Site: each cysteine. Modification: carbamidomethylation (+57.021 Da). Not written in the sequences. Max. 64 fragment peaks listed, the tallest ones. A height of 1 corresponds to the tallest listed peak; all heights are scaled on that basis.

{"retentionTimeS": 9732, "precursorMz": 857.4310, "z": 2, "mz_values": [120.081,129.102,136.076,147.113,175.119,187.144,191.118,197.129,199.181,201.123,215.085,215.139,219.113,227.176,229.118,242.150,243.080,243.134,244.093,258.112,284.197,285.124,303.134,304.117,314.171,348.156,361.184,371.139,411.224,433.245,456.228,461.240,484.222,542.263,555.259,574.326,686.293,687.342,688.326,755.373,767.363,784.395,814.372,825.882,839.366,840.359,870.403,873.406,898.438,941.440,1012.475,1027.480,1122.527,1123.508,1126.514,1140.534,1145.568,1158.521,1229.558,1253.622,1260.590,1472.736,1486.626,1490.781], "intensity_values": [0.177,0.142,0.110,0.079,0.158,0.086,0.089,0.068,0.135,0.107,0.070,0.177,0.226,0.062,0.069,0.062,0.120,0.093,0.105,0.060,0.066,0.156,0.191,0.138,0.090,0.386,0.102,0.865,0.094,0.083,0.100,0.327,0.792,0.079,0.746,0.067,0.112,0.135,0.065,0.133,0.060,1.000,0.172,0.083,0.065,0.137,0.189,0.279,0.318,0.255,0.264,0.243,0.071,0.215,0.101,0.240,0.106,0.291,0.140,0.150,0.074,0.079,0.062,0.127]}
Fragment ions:
b3 348.156
b4 461.240
y9 1012.475
y8 941.440
y10 1140.534
b2 219.113
y10-NH3 1123.508
y7 870.403
immonium F 120.081
y11 1253.622
y1-H2O 129.102
y6 755.373
immonium Y 136.076
y3 411.224
int. AEL 314.171
a2 191.118
a4 433.245
y1 147.113
y4 542.263
y10-H2O 1122.527
b5 574.326
Best hit: FAELIQAADNVMTYK, probability 99%
Precursor error: +1.8 ppm
Measured neutral mass: 1712.847 Da
Order not shown by the fragments: F1-A2, N10-V11, T13-Y14

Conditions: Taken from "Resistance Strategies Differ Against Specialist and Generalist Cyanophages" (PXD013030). Recorded for this sample: organism: Synechococcus; treatment: cyanophage infection. Digestion enzyme: trypsin. Instrument: Q Exactive, HCD.